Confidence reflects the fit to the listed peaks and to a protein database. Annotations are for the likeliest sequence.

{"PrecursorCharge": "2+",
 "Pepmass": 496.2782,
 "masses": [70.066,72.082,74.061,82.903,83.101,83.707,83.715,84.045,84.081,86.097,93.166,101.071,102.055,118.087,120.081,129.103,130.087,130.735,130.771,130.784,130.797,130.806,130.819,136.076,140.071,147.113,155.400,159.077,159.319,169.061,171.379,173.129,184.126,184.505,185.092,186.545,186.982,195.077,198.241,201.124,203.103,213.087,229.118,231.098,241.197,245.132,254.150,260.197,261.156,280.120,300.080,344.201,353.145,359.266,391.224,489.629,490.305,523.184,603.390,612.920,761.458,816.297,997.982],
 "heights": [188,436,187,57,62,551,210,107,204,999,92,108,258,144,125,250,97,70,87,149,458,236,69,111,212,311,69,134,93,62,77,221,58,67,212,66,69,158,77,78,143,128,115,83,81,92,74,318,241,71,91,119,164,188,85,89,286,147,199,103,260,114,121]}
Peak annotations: 147.113 y1, 260.197 y2, 359.266 y3, 490.305 y4, 603.390 y5, 761.458 y7, 231.098 b2, 129.103 y1-H2O, 130.087 y1-NH3, 213.087 b2-H2O, 102.055 a1, 203.103 a2, 344.201 int. LMV, 72.082 immonium V, 74.061 immonium T, 84.045 immonium E-H2O, 84.081 immonium K-NH3, 86.097 immonium L/I
ID: ETGTLMVLK
Confidence: 99%
Not ruled out: none
Elemental formula: C43H78N10O14S | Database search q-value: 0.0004 | Organism: Homo sapiens | Order not shown by the fragments: E1-T2, G3-T4

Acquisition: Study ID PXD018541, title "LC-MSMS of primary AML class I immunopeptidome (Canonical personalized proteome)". The sample originates from Homo sapiens. Take into account that no protease digestion was applied to these peptides. Measurements were performed with Q Exactive HF as the instrument.